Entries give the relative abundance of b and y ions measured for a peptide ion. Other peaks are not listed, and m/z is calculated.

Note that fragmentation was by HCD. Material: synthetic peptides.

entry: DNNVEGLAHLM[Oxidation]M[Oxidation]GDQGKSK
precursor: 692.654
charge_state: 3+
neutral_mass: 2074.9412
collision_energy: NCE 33
#Product m/z	RelativeIntensity %	assignment
230.077	100	b2
817.387	81	y15^2+
752.866	71	y14^2+
344.120	60	b3
866.921	28	y16^2+
547.320	27	y5
632.295	21	y11^2+
234.145	19	y2
667.813	17	y12^2+
443.188	16	b4
923.943	14	y17^2+
419.261	12	y4
1013.439	10	y9
1126.523	10	y10
719.368	9	y7
724.355	7	y13^2+
866.404	7	y8
147.113	5	y1
362.240	5	y3
950.433	5	b9
563.765	4	y10^2+
1063.517	4	b10
1263.582	4	y11
507.223	2	y9^2+
662.347	2	y6
572.231	1	b5
$$$$

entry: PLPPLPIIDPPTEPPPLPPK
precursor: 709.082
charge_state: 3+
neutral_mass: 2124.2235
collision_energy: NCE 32
#Product m/z	RelativeIntensity %	assignment
585.332	100	y11^2+
341.218	76	y3
745.461	70	y7
308.197	58	b3
518.334	58	b5
728.471	26	b7
956.582	25	b9
1072.604	25	y10
1169.656	24	y11
211.144	23	b2
405.250	21	b4
648.408	19	y6
373.234	18	y7^2+
536.805	13	y10^2+
244.166	12	y2
975.551	10	y9
841.555	9	b8
874.503	8	y8
147.113	7	y1
551.355	6	y5
171.113	5	y3^2+
1284.683	5	y12
324.708	4	y6^2+
615.386	2	b6
958.051	2	y18^2+
$$$$

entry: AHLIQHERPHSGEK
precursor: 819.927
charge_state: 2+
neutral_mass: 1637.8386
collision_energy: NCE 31
#Product m/z	RelativeIntensity %	assignment
322.187	100	b3
209.103	96	b2
1317.666	56	y11
1204.582	53	y10
1076.523	48	y9
715.879	40	y12^2+
1430.750	35	y12
746.874	30	b13^2+
654.321	27	y6
784.408	24	y13^2+
435.271	18	b4
420.209	17	y4
939.464	17	y8
985.533	17	b8
810.422	13	y7
563.330	11	b5
829.432	10	b7
700.389	8	b6
1219.644	8	b10
653.842	7	b11^2+
659.337	7	y11^2+
$$$$

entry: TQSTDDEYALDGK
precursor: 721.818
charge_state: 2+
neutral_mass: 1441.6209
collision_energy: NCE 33
#Product m/z	RelativeIntensity %	assignment
230.114	100	b2
1213.522	82	y11
319.161	43	y3
204.134	42	y2
432.245	37	y4
503.282	37	y5
666.346	24	y6
1126.490	23	y10
1025.442	22	y9
910.415	17	y8
795.388	14	y7
317.146	12	b3
147.113	5	y1
1011.390	1	b9
$$$$

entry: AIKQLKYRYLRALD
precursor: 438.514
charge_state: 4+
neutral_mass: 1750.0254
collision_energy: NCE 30
#Product m/z	RelativeIntensity %	assignment
522.975	100	y12^3+
719.912	58	y11^2+
560.670	33	y13^3+
655.883	28	y10^2+
535.293	24	y8^2+
599.341	18	y9^2+
783.959	10	y12^2+
474.267	6	y4
185.128	5	b2
134.045	4	y1
441.282	4	b4
478.630	3	b11^3+
480.277	2	y11^3+
750.414	2	y6
540.003	1	b13^3+
639.390	1	b10^2+
$$$$

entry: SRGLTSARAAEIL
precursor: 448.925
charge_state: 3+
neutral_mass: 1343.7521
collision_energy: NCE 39
#Product m/z	RelativeIntensity %	assignment
550.794	100	b11^2+
132.102	46	y1
486.273	18	b10^2+
415.236	17	b8^2+
829.464	9	b8
450.754	8	b9^2+
244.140	7	b2
415.740	7	y8^2+
515.294	4	b5
673.363	4	b7
414.246	3	b4
602.326	3	b6
830.473	3	y8
245.186	2	y2
607.336	2	b12^2+
301.162	1	b3
$$$$

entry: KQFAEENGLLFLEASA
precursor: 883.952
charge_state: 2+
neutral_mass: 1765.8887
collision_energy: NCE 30
#Product m/z	RelativeIntensity %	assignment
1130.584	100	b10
1017.500	70	b9
639.330	61	b11^2+
1277.652	48	b11
565.796	41	b10^2+
177.087	39	y2
509.254	24	b9^2+
248.124	21	y3
604.309	21	b5
695.872	17	b12^2+
475.266	15	b4
733.352	15	b6
904.416	15	b8
760.393	13	b13^2+
839.428	13	b15^2+
377.167	11	y4
490.251	11	y5
637.319	11	y6
847.394	11	b7
1390.737	11	b12
404.229	8	b3
452.712	6	b8^2+
257.161	4	b2
$$$$